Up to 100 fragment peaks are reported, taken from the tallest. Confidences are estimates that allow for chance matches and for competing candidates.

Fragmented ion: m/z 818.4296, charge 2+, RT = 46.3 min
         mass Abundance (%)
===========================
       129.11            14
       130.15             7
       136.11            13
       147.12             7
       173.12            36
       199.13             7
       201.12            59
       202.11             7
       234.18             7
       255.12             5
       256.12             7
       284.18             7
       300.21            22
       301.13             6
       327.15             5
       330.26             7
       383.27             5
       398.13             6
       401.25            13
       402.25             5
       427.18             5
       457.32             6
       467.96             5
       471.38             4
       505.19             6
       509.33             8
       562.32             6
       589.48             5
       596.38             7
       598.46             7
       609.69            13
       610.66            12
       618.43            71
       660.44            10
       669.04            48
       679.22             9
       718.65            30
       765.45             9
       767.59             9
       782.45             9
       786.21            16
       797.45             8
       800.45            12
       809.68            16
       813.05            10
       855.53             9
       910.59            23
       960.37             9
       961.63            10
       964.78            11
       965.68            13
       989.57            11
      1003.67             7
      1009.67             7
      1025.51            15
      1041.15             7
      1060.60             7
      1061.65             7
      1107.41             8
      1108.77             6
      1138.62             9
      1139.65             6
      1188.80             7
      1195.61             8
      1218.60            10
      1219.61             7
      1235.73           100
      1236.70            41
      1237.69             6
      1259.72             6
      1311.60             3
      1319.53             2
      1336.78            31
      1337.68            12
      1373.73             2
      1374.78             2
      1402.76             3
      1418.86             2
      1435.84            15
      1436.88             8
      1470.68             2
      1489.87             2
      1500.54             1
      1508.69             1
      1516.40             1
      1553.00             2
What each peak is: 147.12 = y1; 234.18 = y2; 509.33 = y4; 910.59 = y7; 1025.51 = y8; 1138.62 = y9; 1235.73 = y10; 618.43 = y10++; 1336.78 = y11; 669.04 = y11++; 1435.84 = y12; 718.65 = y12++; 201.12 = b2; 300.21 = b3; 401.25 = b4; 1402.76 = b12; 1489.87 = b13; 129.11 = y1-H2O; 1218.60 = y10-NH3; 1418.86 = y12-NH3; 383.27 = b4-H2O; 173.12 = a2; 1374.78 = a12; 809.68 = p-H2O++; 402.25 = b4 isotope; 1139.65 = y9 isotope; 1219.61 = y10-NH3 isotope; 1236.70 = y10 isotope; 1337.68 = y11 isotope; 1436.88 = y12 isotope
Sequence: TVVTPLDMNRFQSK, almost certain
Mods: none | Chemical formula: C71H118N20O22S | Explained intensity: 61% | Backbone bonds with an ion: 9 of 13 | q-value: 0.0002 | Source protein: DNA topoisomerase 2-binding protein 1 (TOPBP1, Q92547) | Protein positions: 776-789 | Protein's organism: Homo sapiens | Stretches of unproven order: T1-V2, M8-R10, F11-Q12

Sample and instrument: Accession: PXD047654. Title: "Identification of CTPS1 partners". The sample material stems from Homo sapiens. The study asks which proteins associate with the CTP synthetase CTPS1. GFP-tagged CTPS1 or GFP alone was stably expressed in CTPS1-knockout HEK293T cells and pulled down with anti-GFP beads for interactor identification by LC-MS/MS, with four independent samples per bait. The sample: strain: HEK293T; material: cells; extract: GFP-Trap immunoprecipitate, on-bead tryptic digest. The proteins had been digested by trypsin. How were the spectra acquired? On Orbitrap Fusion, using HCD. MS2 resolution: low (0.5 m/z tolerance).